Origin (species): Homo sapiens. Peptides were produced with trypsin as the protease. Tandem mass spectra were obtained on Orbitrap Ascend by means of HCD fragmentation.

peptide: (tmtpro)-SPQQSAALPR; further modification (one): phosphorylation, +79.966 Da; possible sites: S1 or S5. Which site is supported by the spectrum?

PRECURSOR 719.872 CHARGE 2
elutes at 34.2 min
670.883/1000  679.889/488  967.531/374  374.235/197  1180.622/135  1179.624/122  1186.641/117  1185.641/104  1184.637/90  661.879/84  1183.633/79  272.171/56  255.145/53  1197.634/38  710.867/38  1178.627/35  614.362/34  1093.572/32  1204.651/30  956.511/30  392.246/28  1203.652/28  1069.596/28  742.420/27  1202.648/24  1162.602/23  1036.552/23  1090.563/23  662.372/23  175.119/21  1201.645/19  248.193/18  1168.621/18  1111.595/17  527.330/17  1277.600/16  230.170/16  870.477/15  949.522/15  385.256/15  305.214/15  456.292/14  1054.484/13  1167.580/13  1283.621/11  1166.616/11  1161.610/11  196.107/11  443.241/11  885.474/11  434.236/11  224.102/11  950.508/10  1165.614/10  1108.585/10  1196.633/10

The assignment to S1 agrees with y6 at 614.362, y7 at 742.420 and y9 at 967.531, while the assignment to S5 does not. The modification lies on S1, hence (tmtpro)-S(ph)PQQSAALPR.

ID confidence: 0.99
Interpreted peaks: 175.119 is y1 | 255.145 is y2-NH3 | 272.171 is y2 | 305.214 is whole tag | 385.256 is y3 | 456.292 is y4 | 527.330 is y5 | 614.362 is y6 | 670.883 is prec-H3PO4++ | 710.867 is prec-H2O++ | 742.420 is y7 | 870.477 is y8 | 885.474 is b6-H3PO4 | 949.522 is y9-H2O | 950.508 is y9-NH3 | 956.511 is b7-H3PO4 | 967.531 is y9 | 1054.484 is b7 | 1069.596 is b8-H3PO4 | 1167.580 is b8